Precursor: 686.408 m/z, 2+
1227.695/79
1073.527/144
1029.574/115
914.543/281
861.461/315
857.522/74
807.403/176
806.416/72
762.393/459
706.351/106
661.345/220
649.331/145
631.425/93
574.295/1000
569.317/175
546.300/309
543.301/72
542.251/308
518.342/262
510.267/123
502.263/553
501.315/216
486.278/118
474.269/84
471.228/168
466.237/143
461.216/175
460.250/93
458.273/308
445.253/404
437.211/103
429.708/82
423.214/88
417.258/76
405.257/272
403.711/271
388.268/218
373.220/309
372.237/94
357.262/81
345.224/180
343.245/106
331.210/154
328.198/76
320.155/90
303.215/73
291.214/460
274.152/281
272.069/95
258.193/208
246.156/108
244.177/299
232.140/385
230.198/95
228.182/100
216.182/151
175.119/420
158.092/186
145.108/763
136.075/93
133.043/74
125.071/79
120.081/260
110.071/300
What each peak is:
m/z 145.108: intact tag
m/z 216.182: a_1
m/z 244.177: b_1
m/z 291.214: y_1
m/z 343.245: b_2
m/z 405.257: y_2
m/z 458.273: b_3
m/z 501.315: y_3-NH3
m/z 518.342: y_3
m/z 631.425: y_4
m/z 857.522: y_6
m/z 914.543: y_7
m/z 1029.574: y_8
Best candidate: [+144.1021]-VVN[+0.9840]GPEILNK[+144.1021] - 0.99
Formula: C56[13C]6H106N14[15N]2O18 | Calculated monoisotopic mass: 1370.8013 Da | Matched intensity: 25% | Bonds covered: 8 of 9 | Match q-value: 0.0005 | Species: Mus musculus

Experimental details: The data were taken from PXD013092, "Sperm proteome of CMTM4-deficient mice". Material from Mus musculus was analysed. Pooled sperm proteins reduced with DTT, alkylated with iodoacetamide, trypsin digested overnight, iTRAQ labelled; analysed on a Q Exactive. The sample: material: sperm; itraq mix: Cmtm4 knockout and wild type. Enzyme used for proteolysis: trypsin. Acquisition was done on Q Exactive.